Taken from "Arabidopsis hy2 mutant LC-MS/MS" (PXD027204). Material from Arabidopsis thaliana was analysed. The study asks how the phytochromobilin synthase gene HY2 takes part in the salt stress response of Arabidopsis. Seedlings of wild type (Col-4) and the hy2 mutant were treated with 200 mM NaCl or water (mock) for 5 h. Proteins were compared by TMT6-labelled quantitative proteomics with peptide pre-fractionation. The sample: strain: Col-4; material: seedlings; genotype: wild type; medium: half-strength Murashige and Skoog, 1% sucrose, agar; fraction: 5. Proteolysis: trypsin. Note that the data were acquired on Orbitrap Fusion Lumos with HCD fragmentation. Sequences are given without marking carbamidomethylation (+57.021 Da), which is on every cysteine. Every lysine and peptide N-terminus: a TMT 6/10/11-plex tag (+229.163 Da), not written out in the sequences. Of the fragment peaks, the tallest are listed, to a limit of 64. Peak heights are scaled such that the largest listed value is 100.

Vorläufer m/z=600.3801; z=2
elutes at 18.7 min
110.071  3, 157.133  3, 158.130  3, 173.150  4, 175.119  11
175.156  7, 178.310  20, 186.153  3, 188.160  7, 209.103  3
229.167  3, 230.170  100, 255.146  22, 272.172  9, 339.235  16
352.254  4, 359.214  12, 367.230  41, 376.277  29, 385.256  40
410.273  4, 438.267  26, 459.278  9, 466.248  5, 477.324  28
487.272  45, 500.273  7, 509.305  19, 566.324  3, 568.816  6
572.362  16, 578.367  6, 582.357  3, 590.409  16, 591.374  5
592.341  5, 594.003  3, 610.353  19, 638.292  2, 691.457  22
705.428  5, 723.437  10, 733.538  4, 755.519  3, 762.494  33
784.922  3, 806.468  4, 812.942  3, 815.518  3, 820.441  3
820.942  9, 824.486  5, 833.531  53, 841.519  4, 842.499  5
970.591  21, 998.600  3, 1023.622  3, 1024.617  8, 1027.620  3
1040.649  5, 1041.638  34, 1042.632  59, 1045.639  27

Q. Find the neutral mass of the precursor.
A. The expression (m/z − 1.00728) × 2 evaluates to 1198.746 Da.

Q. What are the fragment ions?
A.
110.071  imm. H
230.170  whole tag
339.235  a1
367.230  b1
376.277  y1
410.273  a2
438.267  b2
477.324  y2
509.305  b3
582.357  a4
590.409  y3
591.374  precursor-H2O++
592.341  b4-H2O
610.353  b4
691.457  y4
705.428  b5-H2O
723.437  b5
762.494  y5
806.468  b6-H2O
815.518  y6-H2O
824.486  b6
833.531  y6

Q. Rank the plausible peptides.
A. HAATLTK [99%]

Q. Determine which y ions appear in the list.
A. y1, y2, y3, y4, y5 and y6.

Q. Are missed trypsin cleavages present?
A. Missed cleavages: none.

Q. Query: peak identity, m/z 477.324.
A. Ion: y2. m/z: 477.324. Corresponds to the last 2 residues (TK), charge 1+.

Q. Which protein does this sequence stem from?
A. Tryptophan synthase beta chain 1, chloroplastic (TSB1, P14671), residues 345 to 351; the same sequence is also encoded elsewhere (other genes: 7).